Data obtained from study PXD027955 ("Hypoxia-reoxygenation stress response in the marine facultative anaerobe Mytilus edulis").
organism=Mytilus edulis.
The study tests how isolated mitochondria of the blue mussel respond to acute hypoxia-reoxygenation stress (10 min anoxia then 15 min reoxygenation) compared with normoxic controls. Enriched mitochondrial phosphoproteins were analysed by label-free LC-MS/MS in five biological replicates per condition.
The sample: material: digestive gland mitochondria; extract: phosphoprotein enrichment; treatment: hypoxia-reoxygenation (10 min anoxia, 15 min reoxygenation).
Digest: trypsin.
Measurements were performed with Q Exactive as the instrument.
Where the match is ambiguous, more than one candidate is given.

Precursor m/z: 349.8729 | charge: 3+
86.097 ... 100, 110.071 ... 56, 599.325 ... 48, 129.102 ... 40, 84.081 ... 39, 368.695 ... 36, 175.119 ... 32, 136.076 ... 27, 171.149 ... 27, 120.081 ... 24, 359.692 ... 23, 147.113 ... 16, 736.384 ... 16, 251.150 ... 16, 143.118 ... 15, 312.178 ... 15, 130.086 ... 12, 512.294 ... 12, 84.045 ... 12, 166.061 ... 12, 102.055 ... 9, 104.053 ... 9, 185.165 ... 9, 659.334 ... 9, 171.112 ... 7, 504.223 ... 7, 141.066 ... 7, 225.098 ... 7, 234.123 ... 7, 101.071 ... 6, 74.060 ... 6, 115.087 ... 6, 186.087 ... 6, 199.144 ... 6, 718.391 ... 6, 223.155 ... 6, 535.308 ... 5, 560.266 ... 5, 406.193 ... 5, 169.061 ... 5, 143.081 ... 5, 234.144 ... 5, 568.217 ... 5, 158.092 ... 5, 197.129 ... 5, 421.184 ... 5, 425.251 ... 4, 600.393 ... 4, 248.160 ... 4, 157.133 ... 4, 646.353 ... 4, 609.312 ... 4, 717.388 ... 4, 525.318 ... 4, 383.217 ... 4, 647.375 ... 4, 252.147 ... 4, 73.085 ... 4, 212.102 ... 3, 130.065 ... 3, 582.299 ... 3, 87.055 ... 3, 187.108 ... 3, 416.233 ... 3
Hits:
  VVIHSSIHR - 99%
Modifications: none | Chemical formula: C46H78N16O12 | Intensity explained: 51% | Bonds covered: 6 of 8 | Species: Mytilus edulis | Order not fixed by the main ion series: S6-I7
What each peak is:
Imm-L/I	86.097
Imm-H	110.071
y1-NH3	158.092
a2	171.149
y1	175.119
b2	199.144
internal-IH-CO	223.155
internal-HS	225.098
internal-IH	251.150
y2	312.178
y6-H2O 2+	359.692
y6 2+	368.695
y7-H2O 2+	416.233
y4	512.294
y5-NH3	582.299
y5	599.325
y6	736.384